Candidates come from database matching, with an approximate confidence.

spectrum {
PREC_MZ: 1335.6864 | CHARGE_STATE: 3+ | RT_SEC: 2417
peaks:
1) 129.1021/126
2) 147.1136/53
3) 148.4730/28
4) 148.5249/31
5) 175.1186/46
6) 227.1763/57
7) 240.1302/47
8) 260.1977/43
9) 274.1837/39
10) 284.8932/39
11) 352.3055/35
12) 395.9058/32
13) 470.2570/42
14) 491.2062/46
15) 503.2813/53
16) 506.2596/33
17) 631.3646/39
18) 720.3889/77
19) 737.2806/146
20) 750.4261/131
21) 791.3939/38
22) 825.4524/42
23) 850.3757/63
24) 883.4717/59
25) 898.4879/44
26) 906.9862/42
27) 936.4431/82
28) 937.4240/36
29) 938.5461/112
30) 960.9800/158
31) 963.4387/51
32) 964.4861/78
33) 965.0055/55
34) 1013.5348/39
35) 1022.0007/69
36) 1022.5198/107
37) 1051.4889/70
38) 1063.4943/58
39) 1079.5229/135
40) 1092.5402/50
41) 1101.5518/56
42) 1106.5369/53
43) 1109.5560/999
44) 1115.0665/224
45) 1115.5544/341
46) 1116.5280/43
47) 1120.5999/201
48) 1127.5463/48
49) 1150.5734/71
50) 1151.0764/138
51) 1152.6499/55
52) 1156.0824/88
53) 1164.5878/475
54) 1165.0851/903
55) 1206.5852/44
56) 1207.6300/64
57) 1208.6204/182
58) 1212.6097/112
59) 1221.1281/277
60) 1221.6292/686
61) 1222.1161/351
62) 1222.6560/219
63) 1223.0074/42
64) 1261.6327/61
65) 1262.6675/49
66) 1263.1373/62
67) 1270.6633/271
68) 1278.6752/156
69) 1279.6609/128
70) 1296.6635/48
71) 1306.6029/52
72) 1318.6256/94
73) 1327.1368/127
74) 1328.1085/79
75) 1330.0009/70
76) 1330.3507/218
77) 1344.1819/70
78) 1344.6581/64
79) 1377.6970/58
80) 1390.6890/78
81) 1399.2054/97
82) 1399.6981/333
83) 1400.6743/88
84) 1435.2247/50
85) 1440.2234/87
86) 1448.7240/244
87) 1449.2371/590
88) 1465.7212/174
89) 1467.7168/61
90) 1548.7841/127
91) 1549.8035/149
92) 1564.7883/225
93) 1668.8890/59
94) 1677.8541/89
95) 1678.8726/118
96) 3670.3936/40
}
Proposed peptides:
1. LLFEKHGITLKMEGNTDDDAVIVEQVPEYTMDILK (prob. 99%)
Modified residues: none
Formula: C178H286N42O58S2
Calculated mass: 4004.0163 Da
Mass error: +5.3 ppm
Explained intensity: 59%
Protein: UPF0288 protein MMP0154 (MMP0154, Q6M0W4)
Residues: 322-356
Taxon: Methanococcus maripaludis
Neutral mass: 4004.037 Da
Residues the ladder does not order: F3-E4, K5-G7, T9-T16, E24-Q25, P27-E28, T30-I33
Peak identities:
- 129.1021: y1-H2O
- 147.1136: y1
- 227.1763: b2
- 260.1977: y2
- 470.2570: IVEQ internal
- 503.2813: b4
- 720.3889: y6
- 737.2806: PEYTMD internal
- 750.4261: b6-H2O
- 825.4524: b7
- 883.4717: y7
- 898.4879: b16-NH3++
- 906.9862: b16++
- 938.5461: b8
- 964.4861: b17++
- 1022.0007: b18++
- 1079.5229: b19++
- 1092.5402: y9-NH3
- 1106.5369: b20-NH3++
- 1109.5560: y9
- 1115.0665: b20++
- 1156.0824: b21-NH3++
- 1164.5878: b21++
- 1165.0851: b21++ isotope
- 1208.6204: y10
- 1212.6097: b22-NH3++
- 1221.1281: b22++
- 1221.6292: b22++ isotope
- 1261.6327: b23-H2O++
- 1270.6633: b23++
- 1330.0009: prec-NH3+++
- 1390.6890: b25-NH3++
- 1399.2054: b25++
- 1440.2234: b26-NH3++
- 1448.7240: b26++
- 1449.2371: b26++ isotope
- 1465.7212: y12
- 1564.7883: y13
- 1677.8541: y14

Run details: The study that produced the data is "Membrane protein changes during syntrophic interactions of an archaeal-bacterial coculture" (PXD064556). Species in the dataset: Nitratidesulfovibrio vulgaris str. Hildenborough and Methanococcus maripaludis S2. Sample details: treatment: monoculture; material: whole cells; medium: CCMA medium, anaerobic, 37 °C; time: stationary phase. The proteins underwent trypsin digestion. Mass spectrometer Orbitrap Exploris 480, fragmentation HCD.